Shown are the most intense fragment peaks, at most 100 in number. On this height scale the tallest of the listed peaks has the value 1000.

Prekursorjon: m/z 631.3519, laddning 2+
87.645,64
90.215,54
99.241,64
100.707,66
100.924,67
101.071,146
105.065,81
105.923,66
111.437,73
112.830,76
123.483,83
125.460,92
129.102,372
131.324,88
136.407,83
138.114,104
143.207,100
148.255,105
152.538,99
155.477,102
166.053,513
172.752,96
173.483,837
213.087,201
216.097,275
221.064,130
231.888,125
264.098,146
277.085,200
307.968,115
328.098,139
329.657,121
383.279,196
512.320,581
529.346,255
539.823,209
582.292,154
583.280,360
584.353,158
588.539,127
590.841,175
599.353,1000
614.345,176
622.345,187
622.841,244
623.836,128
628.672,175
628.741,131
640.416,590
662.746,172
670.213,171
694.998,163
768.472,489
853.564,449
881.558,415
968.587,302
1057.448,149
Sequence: RLIEKQISQM[Oxidation]
Confidence: 0.99
Also possible: none
Precursor error: +2.6 ppm; Explained intensity: 46%; From protein: Ribosome-recycling factor, mitochondrial (MRRF, Q96E11); Residues: 232-241; Protein's organism: Homo sapiens; Measured neutral mass: 1260.689 Da; Stretches of unproven order: R1-I3
Ion assignments:
101.071	imm(Q)
166.053	y1
277.085	y2-NH3
383.279	b3
512.320	b4
539.823	b9-H2O++
599.353	parent-CH4SO++
622.345	parent-H2O++
622.841	parent-NH3++
640.416	b5
768.472	b6
853.564	a7
881.558	b7
968.587	b8

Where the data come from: Species: Homo sapiens. Recorded for this sample: run type: fraction series; strain: SK-N-MC expressing HLA-A*02:01; material: cells; health: Ewing sarcoma; treatment: interferon gamma; dose: 100 IU/mL; time: 24 h; extract: HLA class I peptides (bb7.2 immunoprecipitation); fraction: 6. Undigested sample; no protease applied. Instrument = Orbitrap Fusion; fragmentation = HCD.